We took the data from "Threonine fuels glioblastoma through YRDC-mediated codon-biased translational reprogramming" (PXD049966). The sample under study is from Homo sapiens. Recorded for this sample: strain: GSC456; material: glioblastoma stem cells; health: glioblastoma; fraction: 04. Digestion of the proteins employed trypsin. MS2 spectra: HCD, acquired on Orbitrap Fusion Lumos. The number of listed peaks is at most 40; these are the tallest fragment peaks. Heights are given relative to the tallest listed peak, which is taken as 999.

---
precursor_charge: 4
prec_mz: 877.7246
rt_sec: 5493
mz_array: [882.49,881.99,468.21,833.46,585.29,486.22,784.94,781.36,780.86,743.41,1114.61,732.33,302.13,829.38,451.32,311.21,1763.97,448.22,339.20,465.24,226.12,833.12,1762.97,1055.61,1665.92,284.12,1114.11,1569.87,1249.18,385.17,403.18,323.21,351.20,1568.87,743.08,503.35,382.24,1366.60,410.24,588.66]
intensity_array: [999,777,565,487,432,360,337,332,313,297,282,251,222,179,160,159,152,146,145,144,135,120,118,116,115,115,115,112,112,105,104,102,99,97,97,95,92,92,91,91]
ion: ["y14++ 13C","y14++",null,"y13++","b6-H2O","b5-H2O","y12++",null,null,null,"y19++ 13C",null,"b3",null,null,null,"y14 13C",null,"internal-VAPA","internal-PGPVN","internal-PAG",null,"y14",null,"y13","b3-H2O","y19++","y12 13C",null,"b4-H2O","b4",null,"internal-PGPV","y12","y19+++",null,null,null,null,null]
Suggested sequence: [Acetyl]-STATTVAPAGIPATPGPVNPPPPEVSNPSK[TMTpro]PGR
Match confidence: 60%